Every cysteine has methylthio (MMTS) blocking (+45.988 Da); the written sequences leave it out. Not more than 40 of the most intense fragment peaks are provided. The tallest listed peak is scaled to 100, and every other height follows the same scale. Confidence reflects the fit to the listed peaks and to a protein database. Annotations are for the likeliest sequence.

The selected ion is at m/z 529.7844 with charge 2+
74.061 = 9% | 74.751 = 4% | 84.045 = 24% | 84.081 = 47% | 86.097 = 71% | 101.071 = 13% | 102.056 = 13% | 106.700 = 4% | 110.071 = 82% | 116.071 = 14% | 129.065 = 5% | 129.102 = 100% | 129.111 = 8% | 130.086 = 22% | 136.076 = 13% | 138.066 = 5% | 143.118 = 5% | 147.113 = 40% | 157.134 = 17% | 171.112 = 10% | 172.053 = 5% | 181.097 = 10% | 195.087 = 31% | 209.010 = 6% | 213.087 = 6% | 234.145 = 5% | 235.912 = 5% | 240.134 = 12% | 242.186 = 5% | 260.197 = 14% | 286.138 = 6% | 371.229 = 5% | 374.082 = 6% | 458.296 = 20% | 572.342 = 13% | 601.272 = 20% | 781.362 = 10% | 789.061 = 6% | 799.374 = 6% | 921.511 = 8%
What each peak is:
y1 147.113
y2 260.197
y4 458.296
y9 921.511
b2 195.087
b6 601.272
b8 799.374
y1-18 129.102
y1-17 130.086
y2-18 242.186
b8-18 781.362
T immonium 74.061
K-17 immonium 84.081
L/I immonium 86.097
H immonium 110.071
Y immonium 136.076
Candidates:
  HGVSGYPTLK (prob. 0.99)
Modifications: none
Precursor mass error: -1.3 ppm
Bonds covered: 5 of 9
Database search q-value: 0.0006
Organism: Diaphorina citri
Stretches of unproven order: V3-Y6, P7-T8

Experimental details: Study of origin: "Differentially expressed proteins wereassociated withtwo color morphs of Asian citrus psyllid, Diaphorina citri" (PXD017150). Sample: Diaphorina citri. Proteins were cut into peptides with trypsin. Data were collected on Q Exactive.